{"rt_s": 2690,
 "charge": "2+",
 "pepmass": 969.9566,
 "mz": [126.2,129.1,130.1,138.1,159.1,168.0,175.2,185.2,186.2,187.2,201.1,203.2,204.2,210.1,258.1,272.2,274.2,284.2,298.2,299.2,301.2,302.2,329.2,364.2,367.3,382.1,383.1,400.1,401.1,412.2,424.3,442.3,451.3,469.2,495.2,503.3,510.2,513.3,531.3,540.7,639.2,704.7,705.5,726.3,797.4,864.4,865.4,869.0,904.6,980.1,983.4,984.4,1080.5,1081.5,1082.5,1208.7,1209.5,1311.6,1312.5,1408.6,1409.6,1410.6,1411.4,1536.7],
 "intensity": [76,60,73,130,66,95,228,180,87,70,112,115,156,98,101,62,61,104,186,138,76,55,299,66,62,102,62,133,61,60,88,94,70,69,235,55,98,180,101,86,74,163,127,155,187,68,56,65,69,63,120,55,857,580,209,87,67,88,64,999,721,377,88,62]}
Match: TTLSGAPCQPWASEATYR, 99%
Mods: none; Chemical formula: C84H127N23O28S; Calculated mass: 1937.8942 Da; Cleavages seen: 11 of 17; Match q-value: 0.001; Protein: Coagulation factor XII (F12, P00748)
Peak assignments: y4 (510.2), y5 (639.2), y6 (726.3), y7 (797.4), y8 (983.4), y9 (1080.5), y9++ (540.7), y10 (1208.7), y11 (1311.6), y12 (1408.6), y12++ (704.7), y14 (1536.7), y16++ (869.0), b2 (203.2), b6 (531.3), b2-H2O (185.2), b3-H2O (298.2), b5-H2O (442.3), b6-H2O (513.3), a6 (503.3), y1 or a2 (175.2), imm. W (159.1), y8 iso1 (984.4), y9 iso1 (1081.5), y10 iso1 (1209.5), y11 iso1 (1312.5), y12 iso1 (1409.6)

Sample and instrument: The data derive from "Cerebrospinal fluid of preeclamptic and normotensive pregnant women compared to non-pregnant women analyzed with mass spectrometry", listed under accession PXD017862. Organism of origin: Homo sapiens. Experimental condition: material: cerebrospinal fluid. The sample was digested using trypsin. Peptides were fragmented with HCD and the spectra were recorded on Orbitrap Fusion Lumos. Fragment m/z values are accurate only to about 0.5.